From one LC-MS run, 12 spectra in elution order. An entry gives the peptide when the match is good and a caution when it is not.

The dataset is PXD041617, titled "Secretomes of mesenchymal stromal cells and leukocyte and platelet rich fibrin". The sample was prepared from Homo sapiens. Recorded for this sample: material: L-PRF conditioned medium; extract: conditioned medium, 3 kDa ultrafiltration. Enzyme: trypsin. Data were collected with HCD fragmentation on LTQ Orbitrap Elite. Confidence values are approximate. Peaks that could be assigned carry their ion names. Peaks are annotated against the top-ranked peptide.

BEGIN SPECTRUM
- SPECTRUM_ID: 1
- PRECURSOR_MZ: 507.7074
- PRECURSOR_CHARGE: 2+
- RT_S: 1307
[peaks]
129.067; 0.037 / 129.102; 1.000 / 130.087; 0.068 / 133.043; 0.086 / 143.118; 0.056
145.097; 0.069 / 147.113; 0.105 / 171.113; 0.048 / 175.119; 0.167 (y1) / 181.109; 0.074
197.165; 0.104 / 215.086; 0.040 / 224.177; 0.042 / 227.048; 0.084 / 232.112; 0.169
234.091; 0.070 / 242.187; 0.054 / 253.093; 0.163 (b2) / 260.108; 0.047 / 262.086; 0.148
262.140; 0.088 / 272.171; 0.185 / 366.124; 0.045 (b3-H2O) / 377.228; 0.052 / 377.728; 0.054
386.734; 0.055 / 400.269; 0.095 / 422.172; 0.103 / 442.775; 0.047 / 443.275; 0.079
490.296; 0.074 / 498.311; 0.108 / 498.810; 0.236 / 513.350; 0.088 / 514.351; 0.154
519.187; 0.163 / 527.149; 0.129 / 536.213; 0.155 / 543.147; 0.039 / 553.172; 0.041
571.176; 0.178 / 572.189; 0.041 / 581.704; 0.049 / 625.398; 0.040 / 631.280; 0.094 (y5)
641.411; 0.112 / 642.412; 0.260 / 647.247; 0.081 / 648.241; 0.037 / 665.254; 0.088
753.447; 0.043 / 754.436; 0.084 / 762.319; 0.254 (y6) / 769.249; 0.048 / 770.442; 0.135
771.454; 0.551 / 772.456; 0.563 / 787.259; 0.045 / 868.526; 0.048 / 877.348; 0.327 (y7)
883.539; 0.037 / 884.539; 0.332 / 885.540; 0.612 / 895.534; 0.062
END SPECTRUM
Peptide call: HDMGHMMR 75%; anything else 25%
Observed mass: 1013.400 Da

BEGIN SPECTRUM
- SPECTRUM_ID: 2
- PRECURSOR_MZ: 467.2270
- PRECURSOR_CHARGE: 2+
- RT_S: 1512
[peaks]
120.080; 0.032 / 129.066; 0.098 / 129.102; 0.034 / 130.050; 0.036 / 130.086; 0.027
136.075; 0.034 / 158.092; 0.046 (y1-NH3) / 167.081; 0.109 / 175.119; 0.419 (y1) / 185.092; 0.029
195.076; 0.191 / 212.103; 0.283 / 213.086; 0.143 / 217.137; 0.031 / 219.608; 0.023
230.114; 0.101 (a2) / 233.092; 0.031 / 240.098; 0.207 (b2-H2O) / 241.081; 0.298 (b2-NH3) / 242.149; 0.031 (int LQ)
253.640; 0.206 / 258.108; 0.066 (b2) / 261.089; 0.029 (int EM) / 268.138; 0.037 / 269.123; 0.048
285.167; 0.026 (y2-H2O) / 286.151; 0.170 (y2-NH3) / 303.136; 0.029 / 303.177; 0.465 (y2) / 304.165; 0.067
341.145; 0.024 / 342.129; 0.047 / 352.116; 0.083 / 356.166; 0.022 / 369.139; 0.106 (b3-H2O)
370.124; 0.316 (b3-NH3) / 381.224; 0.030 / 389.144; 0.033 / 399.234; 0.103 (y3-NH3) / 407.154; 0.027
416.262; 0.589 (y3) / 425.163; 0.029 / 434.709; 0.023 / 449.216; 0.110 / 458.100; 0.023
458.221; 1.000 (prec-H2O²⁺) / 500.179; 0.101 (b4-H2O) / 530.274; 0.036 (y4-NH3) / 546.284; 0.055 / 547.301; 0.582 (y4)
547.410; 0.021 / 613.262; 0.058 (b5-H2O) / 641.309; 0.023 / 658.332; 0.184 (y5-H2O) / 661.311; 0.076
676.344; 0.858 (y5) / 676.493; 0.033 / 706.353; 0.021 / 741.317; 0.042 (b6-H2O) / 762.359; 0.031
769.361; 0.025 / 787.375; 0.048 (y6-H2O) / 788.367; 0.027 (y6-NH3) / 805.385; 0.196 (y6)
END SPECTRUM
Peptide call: QEEMLQR 99%
Modifications: none
Matched intensity: 73%
Observed mass: 932.439 Da

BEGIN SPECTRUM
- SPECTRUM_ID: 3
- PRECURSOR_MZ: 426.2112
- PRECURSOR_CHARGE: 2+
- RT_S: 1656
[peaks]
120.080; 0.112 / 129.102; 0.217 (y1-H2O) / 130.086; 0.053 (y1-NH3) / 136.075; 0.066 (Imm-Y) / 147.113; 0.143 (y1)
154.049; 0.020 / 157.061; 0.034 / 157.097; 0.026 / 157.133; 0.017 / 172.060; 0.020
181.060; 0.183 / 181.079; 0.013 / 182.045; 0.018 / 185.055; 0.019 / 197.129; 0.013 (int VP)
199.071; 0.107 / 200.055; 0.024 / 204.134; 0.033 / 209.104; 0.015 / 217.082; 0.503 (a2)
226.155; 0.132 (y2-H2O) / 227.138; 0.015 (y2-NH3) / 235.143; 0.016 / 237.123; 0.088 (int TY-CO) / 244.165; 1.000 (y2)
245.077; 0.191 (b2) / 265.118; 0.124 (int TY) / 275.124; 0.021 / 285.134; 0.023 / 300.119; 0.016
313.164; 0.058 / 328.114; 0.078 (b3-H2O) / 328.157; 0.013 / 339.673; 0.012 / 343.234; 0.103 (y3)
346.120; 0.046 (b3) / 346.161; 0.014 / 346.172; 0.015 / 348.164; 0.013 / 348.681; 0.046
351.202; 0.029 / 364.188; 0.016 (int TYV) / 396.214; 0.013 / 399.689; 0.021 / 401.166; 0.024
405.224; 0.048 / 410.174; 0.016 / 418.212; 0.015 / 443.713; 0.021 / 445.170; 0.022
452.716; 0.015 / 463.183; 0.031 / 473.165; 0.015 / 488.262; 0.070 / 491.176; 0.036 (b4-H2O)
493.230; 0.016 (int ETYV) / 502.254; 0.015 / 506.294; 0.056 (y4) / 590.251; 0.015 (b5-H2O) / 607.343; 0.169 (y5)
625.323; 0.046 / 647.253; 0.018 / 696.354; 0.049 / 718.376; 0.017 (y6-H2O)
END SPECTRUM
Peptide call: DETYVPK 98%
Modifications: none
Matched intensity: 70%
Observed mass: 850.408 Da

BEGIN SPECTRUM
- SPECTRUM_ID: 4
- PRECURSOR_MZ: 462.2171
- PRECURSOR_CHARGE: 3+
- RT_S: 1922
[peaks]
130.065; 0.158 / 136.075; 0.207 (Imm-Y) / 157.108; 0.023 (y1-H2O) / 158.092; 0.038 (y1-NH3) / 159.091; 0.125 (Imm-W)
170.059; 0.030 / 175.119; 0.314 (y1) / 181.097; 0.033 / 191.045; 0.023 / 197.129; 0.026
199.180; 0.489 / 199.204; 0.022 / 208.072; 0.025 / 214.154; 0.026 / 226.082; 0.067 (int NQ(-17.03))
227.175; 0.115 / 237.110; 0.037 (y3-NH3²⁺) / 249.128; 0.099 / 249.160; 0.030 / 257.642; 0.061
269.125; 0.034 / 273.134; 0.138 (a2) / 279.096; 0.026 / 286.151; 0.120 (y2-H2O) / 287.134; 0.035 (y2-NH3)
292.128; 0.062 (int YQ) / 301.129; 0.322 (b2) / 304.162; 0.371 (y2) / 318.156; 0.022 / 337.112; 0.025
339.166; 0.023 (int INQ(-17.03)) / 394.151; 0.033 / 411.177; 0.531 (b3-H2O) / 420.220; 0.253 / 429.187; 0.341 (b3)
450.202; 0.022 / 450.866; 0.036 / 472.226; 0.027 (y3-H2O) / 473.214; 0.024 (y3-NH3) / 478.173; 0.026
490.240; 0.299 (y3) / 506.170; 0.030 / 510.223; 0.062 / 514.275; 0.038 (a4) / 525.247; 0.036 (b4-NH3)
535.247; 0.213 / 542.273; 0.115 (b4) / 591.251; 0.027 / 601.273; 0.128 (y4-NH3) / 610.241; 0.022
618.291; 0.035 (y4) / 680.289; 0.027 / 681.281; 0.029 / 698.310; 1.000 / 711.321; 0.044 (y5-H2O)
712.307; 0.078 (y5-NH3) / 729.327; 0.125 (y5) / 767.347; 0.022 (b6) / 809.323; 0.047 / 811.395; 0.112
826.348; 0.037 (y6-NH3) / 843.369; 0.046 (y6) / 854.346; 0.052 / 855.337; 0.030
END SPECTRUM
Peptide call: HYQINQ(-17.03)QWER 50%; HYQINQQ(-17.03)WER 25%; anything else 25%
Observed mass: 1383.629 Da

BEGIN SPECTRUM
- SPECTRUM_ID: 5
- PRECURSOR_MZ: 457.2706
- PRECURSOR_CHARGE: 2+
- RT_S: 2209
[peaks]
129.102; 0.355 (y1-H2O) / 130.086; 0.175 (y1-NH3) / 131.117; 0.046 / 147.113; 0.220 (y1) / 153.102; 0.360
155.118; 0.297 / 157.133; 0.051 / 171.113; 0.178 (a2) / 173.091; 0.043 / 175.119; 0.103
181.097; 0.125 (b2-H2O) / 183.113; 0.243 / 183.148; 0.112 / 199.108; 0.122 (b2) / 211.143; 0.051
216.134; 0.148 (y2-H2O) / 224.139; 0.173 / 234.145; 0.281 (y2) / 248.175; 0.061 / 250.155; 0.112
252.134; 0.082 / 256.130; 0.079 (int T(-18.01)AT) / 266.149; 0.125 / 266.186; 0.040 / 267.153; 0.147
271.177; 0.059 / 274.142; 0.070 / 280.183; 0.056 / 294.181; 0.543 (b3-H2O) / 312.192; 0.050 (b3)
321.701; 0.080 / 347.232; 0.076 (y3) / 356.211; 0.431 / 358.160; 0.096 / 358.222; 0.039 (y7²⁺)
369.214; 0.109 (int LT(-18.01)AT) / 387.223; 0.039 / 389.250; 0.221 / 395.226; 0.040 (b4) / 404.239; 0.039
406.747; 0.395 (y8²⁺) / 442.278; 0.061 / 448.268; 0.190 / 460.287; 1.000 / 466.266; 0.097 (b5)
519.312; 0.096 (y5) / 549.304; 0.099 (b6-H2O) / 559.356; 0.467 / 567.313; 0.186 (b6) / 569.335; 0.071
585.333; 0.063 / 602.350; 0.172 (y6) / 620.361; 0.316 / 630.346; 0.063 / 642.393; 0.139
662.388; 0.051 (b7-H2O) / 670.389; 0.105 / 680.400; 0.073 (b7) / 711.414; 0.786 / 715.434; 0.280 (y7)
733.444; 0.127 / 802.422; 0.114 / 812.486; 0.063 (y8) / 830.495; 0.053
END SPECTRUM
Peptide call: TPLT(-18.01)ATLSK 60%; T(-18.01)PLTATLSK 25%; anything else 15%
Organism: Homo sapiens
Observed mass: 912.527 Da

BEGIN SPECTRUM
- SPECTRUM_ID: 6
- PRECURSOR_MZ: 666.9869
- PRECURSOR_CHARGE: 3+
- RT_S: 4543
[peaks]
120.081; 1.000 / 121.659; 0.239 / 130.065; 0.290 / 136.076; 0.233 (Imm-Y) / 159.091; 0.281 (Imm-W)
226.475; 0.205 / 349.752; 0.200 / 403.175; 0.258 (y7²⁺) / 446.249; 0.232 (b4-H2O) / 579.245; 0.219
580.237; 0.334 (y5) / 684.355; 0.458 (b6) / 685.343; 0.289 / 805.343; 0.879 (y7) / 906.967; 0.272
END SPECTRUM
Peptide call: QHVVYGPWNLPQSSYSH 60%; anything else 40%
Observed mass: 1997.939 Da

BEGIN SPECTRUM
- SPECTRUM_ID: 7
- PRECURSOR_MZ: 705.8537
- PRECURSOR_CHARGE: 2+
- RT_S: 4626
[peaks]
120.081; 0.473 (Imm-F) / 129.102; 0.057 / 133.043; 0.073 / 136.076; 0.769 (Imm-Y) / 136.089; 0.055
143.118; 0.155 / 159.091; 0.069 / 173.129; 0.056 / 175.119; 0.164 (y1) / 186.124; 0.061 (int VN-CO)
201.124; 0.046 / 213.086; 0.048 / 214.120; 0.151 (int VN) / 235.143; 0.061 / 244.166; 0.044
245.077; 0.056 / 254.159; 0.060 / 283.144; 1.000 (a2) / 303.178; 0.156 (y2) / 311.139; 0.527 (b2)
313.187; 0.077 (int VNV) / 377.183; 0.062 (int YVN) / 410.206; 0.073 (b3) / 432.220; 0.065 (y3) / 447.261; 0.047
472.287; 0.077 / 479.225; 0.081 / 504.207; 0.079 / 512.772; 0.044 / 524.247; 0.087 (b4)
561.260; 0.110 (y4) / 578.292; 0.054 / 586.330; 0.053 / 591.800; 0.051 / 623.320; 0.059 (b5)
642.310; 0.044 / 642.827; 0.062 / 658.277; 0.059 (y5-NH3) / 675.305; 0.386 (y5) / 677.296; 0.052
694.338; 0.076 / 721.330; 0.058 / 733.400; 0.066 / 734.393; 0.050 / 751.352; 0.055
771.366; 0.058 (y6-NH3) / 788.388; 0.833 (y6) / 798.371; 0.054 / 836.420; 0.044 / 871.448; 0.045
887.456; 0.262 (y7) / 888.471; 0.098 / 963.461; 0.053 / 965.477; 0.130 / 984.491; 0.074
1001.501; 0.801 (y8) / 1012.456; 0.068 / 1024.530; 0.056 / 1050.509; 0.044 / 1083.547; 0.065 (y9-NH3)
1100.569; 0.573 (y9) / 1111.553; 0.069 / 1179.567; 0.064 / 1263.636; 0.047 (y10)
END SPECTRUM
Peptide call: FYVNVLNEEQR 99%
Modifications: none
Matched intensity: 73%
Organism: Homo sapiens
Observed mass: 1409.693 Da

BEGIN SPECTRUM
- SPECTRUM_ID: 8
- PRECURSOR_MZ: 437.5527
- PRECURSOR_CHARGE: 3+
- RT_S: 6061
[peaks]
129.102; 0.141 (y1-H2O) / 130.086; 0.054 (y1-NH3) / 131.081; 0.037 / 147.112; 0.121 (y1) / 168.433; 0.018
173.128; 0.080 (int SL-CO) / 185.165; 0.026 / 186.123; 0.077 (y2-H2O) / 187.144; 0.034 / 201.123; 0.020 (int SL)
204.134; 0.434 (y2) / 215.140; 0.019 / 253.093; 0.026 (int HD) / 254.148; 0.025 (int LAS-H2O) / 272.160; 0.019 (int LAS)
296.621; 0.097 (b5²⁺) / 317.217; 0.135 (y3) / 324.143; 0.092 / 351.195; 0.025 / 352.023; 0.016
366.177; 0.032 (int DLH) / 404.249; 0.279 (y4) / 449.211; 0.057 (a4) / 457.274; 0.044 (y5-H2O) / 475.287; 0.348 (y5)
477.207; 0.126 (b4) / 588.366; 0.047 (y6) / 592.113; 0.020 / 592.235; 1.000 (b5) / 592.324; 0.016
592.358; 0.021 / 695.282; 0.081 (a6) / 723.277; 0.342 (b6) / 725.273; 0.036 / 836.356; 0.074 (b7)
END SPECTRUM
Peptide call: (-18.01)-EDLHDMLASLGK 75%; anything else 25%
Observed mass: 1309.636 Da

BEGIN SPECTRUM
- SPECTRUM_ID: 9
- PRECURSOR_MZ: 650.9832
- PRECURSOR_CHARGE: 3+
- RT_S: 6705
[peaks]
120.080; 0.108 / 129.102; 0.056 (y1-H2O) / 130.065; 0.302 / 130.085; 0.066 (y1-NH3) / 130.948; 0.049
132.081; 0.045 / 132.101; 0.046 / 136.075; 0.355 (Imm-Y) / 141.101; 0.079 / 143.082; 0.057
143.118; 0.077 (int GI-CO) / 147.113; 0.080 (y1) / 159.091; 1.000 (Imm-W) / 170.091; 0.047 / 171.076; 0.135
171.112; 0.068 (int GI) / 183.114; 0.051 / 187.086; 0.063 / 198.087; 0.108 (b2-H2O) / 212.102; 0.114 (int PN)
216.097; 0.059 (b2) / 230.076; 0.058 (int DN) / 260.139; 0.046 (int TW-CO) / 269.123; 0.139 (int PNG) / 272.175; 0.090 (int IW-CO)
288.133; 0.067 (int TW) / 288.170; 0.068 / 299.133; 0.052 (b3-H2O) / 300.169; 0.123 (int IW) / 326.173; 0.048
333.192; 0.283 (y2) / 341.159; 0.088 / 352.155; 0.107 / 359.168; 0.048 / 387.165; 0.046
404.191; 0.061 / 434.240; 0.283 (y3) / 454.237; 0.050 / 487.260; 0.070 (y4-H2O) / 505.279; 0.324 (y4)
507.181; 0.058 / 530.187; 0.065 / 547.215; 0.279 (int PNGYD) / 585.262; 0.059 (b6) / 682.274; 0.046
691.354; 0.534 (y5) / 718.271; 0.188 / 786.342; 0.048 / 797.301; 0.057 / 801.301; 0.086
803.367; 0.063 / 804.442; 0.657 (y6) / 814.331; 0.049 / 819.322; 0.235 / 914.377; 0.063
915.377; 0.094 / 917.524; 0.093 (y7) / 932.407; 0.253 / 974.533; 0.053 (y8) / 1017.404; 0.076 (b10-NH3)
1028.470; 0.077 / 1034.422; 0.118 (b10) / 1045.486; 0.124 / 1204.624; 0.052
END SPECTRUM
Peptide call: (+57.02)-ASTPNGYDNGIIWATWK 70%; anything else 30%
Observed mass: 1949.928 Da

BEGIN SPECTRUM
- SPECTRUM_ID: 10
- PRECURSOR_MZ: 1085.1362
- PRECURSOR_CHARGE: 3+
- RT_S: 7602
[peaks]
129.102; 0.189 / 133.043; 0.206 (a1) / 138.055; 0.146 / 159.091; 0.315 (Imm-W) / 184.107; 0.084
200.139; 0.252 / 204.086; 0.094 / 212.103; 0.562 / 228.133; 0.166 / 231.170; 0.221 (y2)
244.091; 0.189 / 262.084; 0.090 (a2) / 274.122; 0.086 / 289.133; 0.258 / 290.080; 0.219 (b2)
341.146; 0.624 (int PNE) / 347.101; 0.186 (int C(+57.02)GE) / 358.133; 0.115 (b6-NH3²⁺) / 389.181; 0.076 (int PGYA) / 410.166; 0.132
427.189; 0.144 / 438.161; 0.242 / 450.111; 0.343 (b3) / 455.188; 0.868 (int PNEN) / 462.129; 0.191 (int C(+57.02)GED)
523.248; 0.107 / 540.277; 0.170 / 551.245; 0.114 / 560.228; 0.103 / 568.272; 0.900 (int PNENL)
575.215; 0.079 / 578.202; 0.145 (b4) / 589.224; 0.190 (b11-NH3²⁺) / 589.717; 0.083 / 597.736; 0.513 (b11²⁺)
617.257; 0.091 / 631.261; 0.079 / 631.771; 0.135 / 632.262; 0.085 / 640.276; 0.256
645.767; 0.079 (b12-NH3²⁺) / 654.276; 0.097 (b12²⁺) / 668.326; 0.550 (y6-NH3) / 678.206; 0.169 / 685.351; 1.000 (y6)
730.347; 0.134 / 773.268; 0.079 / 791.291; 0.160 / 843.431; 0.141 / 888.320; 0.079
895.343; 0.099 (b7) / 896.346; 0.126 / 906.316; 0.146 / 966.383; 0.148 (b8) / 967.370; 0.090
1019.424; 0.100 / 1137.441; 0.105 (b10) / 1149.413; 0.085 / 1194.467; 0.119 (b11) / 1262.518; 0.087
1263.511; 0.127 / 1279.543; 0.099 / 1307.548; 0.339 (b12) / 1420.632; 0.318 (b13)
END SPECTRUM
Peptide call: C(+57.02)EC(+57.02)KPGYAGNGIIC(+57.02)GEDTDLDGWPNENLV 90%
Modifications: carbamidomethylation on C1, carbamidomethylation on C3 and carbamidomethylation on C14
Matched intensity: 60%
Organism: Homo sapiens
Observed mass: 3252.387 Da

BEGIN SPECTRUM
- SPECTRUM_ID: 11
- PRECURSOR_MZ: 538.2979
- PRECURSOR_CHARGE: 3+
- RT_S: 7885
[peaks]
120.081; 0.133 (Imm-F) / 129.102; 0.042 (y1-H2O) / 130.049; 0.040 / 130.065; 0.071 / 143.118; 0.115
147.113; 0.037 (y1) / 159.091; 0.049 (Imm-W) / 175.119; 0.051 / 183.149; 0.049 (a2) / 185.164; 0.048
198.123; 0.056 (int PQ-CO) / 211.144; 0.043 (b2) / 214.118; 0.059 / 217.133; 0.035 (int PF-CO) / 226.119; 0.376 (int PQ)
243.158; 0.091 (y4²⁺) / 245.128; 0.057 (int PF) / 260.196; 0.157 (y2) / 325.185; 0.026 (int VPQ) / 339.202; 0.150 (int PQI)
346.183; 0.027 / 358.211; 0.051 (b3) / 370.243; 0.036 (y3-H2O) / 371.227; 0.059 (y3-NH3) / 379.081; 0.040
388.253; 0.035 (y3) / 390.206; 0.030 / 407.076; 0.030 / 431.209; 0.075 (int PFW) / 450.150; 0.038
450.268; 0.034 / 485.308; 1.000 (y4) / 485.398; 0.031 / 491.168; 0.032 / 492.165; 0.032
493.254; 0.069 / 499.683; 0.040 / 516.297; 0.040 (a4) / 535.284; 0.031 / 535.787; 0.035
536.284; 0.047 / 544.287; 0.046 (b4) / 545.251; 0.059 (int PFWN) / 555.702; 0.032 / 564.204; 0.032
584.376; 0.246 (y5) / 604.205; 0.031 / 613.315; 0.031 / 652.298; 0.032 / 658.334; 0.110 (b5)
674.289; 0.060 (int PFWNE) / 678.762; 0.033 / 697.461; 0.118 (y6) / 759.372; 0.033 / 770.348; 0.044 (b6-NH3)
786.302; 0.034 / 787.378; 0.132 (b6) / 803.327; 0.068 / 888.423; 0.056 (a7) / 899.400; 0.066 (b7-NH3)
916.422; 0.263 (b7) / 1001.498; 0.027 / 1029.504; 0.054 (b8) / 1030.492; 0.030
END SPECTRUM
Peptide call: LPFWNEEIVPQIK 98%
Modifications: none
Matched intensity: 75%
Observed mass: 1611.872 Da

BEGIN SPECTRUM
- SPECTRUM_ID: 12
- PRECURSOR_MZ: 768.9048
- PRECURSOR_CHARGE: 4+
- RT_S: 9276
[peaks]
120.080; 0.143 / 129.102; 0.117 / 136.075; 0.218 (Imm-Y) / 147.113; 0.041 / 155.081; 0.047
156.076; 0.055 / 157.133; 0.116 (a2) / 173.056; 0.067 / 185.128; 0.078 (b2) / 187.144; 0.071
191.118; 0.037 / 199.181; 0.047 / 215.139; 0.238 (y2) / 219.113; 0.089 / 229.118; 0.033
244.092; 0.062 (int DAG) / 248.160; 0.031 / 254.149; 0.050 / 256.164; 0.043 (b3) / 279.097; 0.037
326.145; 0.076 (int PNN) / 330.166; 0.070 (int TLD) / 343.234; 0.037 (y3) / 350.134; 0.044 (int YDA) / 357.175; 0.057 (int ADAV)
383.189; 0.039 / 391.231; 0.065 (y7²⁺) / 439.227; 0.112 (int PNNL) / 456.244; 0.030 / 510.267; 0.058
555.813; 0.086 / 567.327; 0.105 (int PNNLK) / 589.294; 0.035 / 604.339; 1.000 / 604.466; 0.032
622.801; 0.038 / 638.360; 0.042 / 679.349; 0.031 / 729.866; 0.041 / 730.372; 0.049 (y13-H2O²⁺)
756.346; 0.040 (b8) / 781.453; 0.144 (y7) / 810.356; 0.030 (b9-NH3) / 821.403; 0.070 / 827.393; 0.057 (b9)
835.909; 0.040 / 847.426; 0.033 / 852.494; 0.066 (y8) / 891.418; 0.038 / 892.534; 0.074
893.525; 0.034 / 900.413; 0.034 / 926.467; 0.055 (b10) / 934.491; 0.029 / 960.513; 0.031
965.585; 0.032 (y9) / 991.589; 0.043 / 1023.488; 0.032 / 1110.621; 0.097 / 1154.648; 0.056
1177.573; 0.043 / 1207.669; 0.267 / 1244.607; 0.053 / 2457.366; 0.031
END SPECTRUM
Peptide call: AIAANEADAVTLDAGLVYDAYLAPNNLKPV 90%
Modifications: none
Matched intensity: 35%
Organism: Homo sapiens
Observed mass: 3071.590 Da